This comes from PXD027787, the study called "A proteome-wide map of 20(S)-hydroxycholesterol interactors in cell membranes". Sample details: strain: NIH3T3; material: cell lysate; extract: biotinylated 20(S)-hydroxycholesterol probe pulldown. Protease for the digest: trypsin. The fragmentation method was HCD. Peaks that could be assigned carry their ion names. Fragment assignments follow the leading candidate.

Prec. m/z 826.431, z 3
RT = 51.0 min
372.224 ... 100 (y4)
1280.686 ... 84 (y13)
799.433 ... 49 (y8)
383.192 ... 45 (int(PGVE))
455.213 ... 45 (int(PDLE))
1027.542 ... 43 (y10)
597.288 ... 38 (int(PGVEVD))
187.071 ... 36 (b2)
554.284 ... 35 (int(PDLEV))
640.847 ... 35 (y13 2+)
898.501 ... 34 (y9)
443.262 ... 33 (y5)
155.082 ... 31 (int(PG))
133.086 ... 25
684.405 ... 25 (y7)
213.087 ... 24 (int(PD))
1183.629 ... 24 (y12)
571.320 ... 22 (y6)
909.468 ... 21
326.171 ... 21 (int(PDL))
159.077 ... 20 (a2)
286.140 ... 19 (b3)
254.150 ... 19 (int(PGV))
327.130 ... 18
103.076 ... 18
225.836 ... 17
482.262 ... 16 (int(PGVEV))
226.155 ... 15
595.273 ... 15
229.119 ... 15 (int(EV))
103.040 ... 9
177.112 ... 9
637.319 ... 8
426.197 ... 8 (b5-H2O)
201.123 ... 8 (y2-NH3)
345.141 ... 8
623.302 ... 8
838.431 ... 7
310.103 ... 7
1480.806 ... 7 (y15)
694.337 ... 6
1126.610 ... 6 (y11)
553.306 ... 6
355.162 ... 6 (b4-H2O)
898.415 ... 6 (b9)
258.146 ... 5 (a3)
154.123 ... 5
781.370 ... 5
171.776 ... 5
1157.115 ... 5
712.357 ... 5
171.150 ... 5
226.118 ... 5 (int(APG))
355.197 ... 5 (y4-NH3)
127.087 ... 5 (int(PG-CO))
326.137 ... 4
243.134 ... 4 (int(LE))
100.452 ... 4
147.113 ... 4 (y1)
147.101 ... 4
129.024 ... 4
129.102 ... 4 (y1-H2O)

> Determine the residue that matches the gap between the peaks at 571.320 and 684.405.
Peak-to-peak difference 113.085; matches leucine or isoleucine (L/I), residue mass 113.084.

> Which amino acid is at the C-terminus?
Residue: lysine (K).

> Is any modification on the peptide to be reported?
No, nothing to report.

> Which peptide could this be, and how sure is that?
GEVSAPDLEVSLPGVEVDIQAPGAK - 99%